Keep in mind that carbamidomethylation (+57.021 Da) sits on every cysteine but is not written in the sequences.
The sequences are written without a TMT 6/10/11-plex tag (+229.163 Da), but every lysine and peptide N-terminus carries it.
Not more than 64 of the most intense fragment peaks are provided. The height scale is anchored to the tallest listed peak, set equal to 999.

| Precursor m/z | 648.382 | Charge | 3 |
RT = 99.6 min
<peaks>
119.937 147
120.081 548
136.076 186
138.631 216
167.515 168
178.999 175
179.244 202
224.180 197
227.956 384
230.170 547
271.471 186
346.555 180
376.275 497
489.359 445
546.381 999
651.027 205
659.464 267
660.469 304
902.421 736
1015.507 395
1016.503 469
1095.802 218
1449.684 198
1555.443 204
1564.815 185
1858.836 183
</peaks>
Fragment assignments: 376.275 = y(1) | 489.359 = y(2) | 546.381 = y(3) | 659.464 = y(4) | 902.421 = b(7) | 1015.507 = b(8) | 230.170 = whole tag | 1016.503 = b(8) isotope
Best hit: AEGWGDGLLGVIGLK
Chance of being right: 0.90
Explained intensity: 52%
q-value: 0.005
Taxon: Drosophila melanogaster
Precursor neutral mass: 1942.124 Da
Stretches of unproven order: A1-G7, L9-V11

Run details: The sample comes from Drosophila melanogaster. Sample conditions: material: embryos; time: 18-24 h after egg laying; extract: anti-HA immunoprecipitation; mixed conditions: BRWD3-HA IP and Oregon-R control IP, 3 replicates each. The protease here was trypsin. Peptides were fragmented with HCD and the spectra were recorded on Orbitrap Fusion.